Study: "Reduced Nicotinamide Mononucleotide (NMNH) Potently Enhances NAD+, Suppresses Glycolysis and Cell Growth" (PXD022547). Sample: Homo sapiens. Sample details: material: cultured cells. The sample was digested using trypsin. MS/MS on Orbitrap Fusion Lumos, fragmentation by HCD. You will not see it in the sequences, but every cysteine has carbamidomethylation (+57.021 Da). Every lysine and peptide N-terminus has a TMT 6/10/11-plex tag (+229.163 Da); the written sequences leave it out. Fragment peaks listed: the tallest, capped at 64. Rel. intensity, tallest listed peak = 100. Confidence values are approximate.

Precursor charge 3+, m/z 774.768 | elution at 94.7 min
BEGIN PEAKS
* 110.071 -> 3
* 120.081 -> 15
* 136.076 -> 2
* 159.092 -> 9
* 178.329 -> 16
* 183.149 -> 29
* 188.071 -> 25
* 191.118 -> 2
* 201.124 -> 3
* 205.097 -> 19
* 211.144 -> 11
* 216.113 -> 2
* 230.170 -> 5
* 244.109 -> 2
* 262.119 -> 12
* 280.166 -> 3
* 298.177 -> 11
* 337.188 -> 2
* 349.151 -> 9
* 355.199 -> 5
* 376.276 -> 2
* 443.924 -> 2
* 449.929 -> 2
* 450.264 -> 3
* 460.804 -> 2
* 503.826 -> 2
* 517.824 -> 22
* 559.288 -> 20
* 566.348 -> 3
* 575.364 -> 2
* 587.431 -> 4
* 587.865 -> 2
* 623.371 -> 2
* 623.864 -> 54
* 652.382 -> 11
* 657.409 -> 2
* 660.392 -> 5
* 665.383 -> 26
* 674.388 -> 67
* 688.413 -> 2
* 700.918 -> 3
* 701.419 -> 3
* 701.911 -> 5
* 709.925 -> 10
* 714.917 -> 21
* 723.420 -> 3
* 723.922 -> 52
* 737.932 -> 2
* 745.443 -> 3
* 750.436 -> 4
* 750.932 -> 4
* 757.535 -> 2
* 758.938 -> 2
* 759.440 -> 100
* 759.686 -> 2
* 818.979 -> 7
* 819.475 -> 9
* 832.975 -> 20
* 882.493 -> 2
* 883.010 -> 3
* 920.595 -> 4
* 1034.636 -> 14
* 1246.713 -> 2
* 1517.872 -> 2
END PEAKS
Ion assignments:
ion	m/z
imm. F	120.081
imm. Y	136.076
imm. W	159.092
int(PI-28)	183.149
int(TV)	201.124
y1	205.097
int(PI)	211.144
cleaved tag	230.170
y2-18	244.109
y2	262.119
int(PIS-18)	280.166
int(PIS)	298.177
y3	349.151
int(PISG)	355.199
b4^2	460.804
b5^2	517.824
y5	559.288
b6^2	566.348
b1	587.431
b7^2	623.864
b8-18^2	665.383
b8^2	674.388
b9-18^2	714.917
b9^2	723.922
b10-18^2	750.436
b10-17^2	750.932
b3	757.535
b10^2	759.440
b11^2	832.975
b4	920.595
b5	1034.636
b7	1246.713
b10	1517.872
Call: KIGYNPDTVAFVPISGW
Match probability: 99%
Modifications: only the fixed ones | Molecular formula: C105[13C]8H170N22[15N]2O28 | Bond coverage: 14 of 16 | Termini: one end was not made by the enzyme